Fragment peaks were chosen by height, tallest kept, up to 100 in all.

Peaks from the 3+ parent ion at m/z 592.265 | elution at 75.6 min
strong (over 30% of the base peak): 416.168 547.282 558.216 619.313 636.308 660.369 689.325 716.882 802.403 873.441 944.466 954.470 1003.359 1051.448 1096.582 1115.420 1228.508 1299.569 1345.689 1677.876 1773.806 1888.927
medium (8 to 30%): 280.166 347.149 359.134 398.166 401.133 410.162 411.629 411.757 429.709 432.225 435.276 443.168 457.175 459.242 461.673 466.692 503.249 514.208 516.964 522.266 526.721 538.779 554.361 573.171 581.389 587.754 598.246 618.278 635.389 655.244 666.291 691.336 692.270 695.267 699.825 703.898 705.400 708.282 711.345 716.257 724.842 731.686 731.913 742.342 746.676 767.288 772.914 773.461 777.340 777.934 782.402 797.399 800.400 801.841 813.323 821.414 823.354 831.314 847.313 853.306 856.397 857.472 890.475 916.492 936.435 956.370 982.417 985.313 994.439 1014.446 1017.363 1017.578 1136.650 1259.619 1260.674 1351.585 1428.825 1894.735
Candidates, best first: no reliable match
Precursor neutral mass: 1773.773 Da

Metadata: The sample comes from Homo sapiens. Experimental condition: material: esophageal biopsy. Proteolysis was carried out with trypsin. Which instrument? timsTOF Pro 2.